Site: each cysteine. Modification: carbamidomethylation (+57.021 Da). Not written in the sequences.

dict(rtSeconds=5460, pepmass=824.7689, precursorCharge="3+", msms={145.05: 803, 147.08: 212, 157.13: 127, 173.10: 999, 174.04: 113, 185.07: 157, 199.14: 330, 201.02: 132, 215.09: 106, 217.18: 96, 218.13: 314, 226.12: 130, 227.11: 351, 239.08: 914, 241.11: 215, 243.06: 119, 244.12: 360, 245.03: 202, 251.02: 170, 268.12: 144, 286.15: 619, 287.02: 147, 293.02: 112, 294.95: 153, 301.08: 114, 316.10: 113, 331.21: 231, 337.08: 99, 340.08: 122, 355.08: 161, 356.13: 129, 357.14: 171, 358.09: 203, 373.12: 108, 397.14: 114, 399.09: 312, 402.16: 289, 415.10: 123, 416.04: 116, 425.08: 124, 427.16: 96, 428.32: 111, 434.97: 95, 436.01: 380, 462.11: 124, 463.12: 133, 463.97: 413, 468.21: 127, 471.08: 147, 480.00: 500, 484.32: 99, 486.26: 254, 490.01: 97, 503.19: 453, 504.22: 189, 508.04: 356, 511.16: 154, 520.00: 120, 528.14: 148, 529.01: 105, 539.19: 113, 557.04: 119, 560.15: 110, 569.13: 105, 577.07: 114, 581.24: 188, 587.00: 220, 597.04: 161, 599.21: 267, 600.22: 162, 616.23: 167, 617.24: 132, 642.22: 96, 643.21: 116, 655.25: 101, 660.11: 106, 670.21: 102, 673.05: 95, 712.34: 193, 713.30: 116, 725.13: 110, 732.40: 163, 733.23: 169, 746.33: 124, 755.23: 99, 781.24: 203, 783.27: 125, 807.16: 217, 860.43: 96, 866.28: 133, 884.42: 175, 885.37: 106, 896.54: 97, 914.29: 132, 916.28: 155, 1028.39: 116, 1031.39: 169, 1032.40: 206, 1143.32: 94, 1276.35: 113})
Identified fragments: y1 (147.08), y2 (218.13), y3 (331.21), y4 (402.16), y5 (503.19), y6 (616.23), y10 (1031.39), y11++ (581.24), b2 (173.10), b3 (286.15), b4 (399.09), b6 (643.21), b8 (884.42), y5-NH3 (486.26), b3-H2O (268.12), a2 (145.05), y5 isotope (504.22), b8 isotope (885.37)
Putative IDs: {"TALLEDKILAEDEDGNEITALAK": 0.99}
Mods: none; Mass error: +8.3 ppm; Intensity explained: 30%; Cleavages seen: 13 of 22; Specificity: one end was not made by the enzyme

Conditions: Species listed for the study: Vibrio cholerae O1 biovar El Tor str. N16961 and Vibrio phage ICP1_2006_E. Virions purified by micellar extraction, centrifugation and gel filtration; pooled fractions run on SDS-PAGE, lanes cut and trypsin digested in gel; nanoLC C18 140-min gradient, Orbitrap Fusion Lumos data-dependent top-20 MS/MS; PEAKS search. Sample conditions: strain: ICP1_2006_Dha_E deltaCRISPR deltacas2-3; material: purified ICP1 virions; genotype: PLE-negative host; treatment: infection with ICP1_2006_Dha_E deltaCRISPR deltacas2-3 at MOI 2.5. Protease for the digest: trypsin. Instrument: Orbitrap Fusion Lumos, HCD. Low-resolution MS/MS; allow 0.5 m/z on fragment masses.